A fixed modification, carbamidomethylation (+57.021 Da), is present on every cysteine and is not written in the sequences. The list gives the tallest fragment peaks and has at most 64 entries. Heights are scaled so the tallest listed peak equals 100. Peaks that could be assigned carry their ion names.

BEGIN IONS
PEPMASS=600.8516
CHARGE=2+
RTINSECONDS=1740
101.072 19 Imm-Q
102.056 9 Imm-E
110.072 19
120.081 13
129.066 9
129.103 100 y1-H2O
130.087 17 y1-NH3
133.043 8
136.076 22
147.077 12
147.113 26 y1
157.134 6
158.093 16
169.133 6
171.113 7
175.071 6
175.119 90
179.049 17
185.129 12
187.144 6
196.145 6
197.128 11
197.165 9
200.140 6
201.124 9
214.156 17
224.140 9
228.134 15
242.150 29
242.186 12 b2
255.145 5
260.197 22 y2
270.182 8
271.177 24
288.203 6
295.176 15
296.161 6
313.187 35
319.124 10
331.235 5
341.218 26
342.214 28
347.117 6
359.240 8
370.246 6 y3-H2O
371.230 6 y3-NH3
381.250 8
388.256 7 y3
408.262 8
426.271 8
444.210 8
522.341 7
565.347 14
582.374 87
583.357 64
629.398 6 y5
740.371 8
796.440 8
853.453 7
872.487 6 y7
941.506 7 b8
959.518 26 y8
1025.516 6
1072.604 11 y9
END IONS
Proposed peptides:
1. KLSNELQQLK, 90%
Modified residues: none
Calculated monoisotopic mass: 1199.6874 Da
Error: +1.0 ppm
Bonds covered: 7 of 9
Stretches of unproven order: N4-E5, L6-Q7

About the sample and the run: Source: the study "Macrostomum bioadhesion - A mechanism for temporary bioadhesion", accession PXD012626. Species of origin: Macrostomum lignano. The proteins underwent trypsin digestion. Fragmentation by HCD; spectra measured on Q Exactive.